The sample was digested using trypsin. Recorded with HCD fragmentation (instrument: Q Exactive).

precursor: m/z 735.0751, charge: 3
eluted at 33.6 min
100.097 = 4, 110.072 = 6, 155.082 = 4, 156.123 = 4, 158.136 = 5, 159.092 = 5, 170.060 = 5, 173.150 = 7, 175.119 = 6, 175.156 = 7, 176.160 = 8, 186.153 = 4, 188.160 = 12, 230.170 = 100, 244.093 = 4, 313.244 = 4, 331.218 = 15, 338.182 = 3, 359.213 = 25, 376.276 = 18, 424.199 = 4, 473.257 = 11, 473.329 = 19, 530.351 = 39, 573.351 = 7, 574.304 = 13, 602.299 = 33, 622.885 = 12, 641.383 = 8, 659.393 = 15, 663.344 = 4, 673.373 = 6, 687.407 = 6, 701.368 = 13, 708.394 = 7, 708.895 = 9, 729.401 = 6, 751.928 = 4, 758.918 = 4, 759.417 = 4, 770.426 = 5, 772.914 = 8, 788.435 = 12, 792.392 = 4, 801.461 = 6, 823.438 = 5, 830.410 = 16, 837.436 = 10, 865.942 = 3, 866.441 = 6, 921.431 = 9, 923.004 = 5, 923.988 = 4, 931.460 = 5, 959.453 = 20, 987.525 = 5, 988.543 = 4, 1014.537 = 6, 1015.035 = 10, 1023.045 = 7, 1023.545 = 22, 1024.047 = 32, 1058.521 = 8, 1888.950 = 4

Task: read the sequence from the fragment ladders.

Given a precursor m/z of 735.0751 and a charge of 3+, the neutral mass equals 2202.203 Da.

Here is the y series, read from the C-terminus and starting from water plus a proton (19.018):
y1 376.276: +357.258 = K(+229.16)
y2 473.329: +97.053 = P
y3 530.351: +57.022 = G
y4 659.393: +129.042 = E
y5 788.435: +129.042 = E
From the final y ion to the whole peptide (MH+): 1414.78 = an unresolved gap

With a proton (1.007) as the starting point, the b ladder from the N-terminus reads:
b1 359.213: +358.206 = E with the terminal +229.16
b2 473.257: +114.044 = N
b3 602.299: +129.042 = E
b4 701.368: +99.069 = V
b5 830.410: +129.042 = E
b6 959.453: +129.043 = E
b7 1058.521: +99.068 = V

b 1058.521 plus y 788.435 differs from the neutral mass plus two protons by 357.26 = K(+229.16)

The matched peptide is (+229.16)-ENEVEEVK(+229.16)EEGPK(+229.16), calculated mass 2202.199 Da.

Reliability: 99%
Annotation: 155.08 internal-GP; 230.17 tag ion; 244.09 internal-NE; 331.22 a1; 359.21 b1; 376.28 y1; 473.26 b2; 473.33 y2; 530.35 y3; 573.35 y6^2; 574.30 a3; 602.30 b3; 622.89 y7^2; 641.38 y4-H2O; 659.39 y4; 673.37 a4; 687.41 y8^2; 701.37 b4; 708.39 b8^2; 708.90 b8^2 M+1; 729.40 precursor-NH3^3; 751.93 y9^2; 770.43 y5-H2O; 772.91 b9^2; 788.44 y5; 801.46 y10^2; 830.41 b5; 837.44 b10^2; 865.94 b11^2; 866.44 b11^2 M+1; 923.00 y12^2; 931.46 a6; 959.45 b6; 1058.52 b7